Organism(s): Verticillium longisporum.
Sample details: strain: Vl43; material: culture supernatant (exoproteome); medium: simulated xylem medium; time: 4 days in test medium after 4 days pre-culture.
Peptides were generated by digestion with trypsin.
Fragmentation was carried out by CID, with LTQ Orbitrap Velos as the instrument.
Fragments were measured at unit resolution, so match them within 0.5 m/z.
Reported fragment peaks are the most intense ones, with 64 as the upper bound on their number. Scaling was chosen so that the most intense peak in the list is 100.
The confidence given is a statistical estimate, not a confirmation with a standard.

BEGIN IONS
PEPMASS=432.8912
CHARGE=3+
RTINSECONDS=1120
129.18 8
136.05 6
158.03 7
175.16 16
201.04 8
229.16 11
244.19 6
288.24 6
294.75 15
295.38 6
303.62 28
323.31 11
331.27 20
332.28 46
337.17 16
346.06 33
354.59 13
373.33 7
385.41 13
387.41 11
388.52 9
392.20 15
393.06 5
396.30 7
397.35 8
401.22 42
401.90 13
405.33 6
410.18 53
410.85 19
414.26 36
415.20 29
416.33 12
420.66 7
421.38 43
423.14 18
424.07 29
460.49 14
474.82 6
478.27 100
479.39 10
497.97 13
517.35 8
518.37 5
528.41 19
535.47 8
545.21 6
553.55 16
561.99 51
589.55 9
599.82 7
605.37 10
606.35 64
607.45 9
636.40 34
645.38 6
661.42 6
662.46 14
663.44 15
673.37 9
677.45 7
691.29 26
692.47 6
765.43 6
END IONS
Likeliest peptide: SSKPAGYQFSPK
Confidence in the match: very high
Other possibilities: none close
Mods: none
Formula: C59H89N15O18
Calculated mass: 1295.6510 Da
Mass error: +0.6 ppm
Intensity explained: 46%
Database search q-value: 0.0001
Source protein: Putative aminoacrylate hydrolase RutD like protein (HYQ45_016504, A0A8I2Z6K6)
Position in protein: 115-126
Organism: Verticillium longisporum
Fragment annotation:
y1-H2O: 129.18
imm. Y: 136.05
b2: 175.16
y2: 244.19
y3: 331.27
b7^2: 346.06
y6^2: 385.41
b8-H2O^2: 401.22
b8^2: 410.18
b9-H2O^2: 474.82
y4: 478.27
y4 13C: 479.39
y9^2: 497.97
b6: 528.41
y10^2: 561.99
y11^2: 605.37
y5: 606.35
y5 13C: 607.45
b7-H2O: 673.37
b7: 691.29
b7 13C: 692.47